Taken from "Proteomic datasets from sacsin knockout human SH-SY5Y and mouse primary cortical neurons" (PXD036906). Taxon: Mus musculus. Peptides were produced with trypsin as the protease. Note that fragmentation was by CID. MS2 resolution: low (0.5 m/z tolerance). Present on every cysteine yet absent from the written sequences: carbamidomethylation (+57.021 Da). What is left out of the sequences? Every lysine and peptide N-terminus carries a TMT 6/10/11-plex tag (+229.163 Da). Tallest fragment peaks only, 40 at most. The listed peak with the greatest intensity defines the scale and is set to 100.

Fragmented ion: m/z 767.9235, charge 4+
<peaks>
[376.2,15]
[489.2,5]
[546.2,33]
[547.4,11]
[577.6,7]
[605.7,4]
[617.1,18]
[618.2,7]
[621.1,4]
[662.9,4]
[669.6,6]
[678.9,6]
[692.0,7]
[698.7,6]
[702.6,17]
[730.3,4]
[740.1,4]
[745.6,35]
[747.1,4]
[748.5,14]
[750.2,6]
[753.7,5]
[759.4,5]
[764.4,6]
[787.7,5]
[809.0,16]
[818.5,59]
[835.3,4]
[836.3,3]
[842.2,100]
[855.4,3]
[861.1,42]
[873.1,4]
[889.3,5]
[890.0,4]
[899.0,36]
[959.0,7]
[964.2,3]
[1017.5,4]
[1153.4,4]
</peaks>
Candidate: ATAAVIFLHGLGDTGHGWAEAFAGIK - confident, 99%
Modified residues: only the fixed ones | Molecular formula: C137[13C]8H220N34[15N]2O37 | Calculated monoisotopic mass: 3067.6649 Da | Precursor mass error: -0.0 ppm | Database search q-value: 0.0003 | Taxon: Mus musculus | Neutral mass: 3067.665 Da | Residues whose order the peaks leave open: A1-G10, L11-D13, T14-A19, F22-A23
Explained peaks: 376.2 y(1)+ | 489.2 y(2)+ | 546.2 y(3)+ | 547.4 y(3)+ isotope | 605.7 b(10)++ | 617.1 y(4)+ or b(17)+++ | 702.6 b(19)+++ | 745.6 b(20)+++ | 748.5 b(13)++ | 764.4 y(5)+ | 835.3 y(6)+ | 842.2 b(23)+++ or y(22)+++ | 861.1 b(24)+++ | 899.0 b(25)+++